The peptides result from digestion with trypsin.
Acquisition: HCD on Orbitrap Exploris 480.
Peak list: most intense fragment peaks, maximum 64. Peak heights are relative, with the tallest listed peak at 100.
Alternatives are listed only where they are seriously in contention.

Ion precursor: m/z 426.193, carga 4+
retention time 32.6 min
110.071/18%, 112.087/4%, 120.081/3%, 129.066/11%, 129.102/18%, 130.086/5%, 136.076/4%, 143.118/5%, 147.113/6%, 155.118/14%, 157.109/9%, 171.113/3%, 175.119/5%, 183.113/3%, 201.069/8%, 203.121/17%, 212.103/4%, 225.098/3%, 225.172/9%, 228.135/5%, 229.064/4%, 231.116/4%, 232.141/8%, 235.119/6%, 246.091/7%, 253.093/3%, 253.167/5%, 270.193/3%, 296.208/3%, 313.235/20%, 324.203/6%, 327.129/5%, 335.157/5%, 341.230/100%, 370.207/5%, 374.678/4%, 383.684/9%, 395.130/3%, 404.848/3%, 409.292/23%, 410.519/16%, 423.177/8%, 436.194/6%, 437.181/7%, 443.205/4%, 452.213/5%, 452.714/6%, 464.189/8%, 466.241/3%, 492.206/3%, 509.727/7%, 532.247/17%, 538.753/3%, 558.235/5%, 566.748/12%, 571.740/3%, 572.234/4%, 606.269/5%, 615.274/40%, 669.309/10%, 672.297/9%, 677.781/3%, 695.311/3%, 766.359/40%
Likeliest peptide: GAVMNPNDHPHGGGEGR
How sure: near certain, 99%
Bonds covered: 12 of 16
Observed mass: 1700.743 Da
Residues whose order the peaks leave open: G1-A2, G12-E15
Interpreted peaks: {"175.119": "y1 +R", "232.141": "y2 +G", "532.247": "y6", "669.309": "y7 +H", "335.157": "y7^2", "766.359": "y8 +P", "383.684": "y8^2", "452.213": "y9^2 +H", "509.727": "y10^2 +D", "566.748": "y11^2 +N", "615.274": "y12^2 +P", "410.519": "y12^3", "672.297": "y13^2 +N", "129.066": "b2 +GA", "228.135": "b3 +V", "157.109": "y1-H2O", "374.678": "y8-H2O^2", "443.205": "y9-H2O^2", "558.235": "y11-NH3^2", "606.269": "y12-H2O^2", "327.129": "int. PND", "464.189": "int. PNDH", "110.071": "imm(H)", "112.087": "imm(R-NH3)"}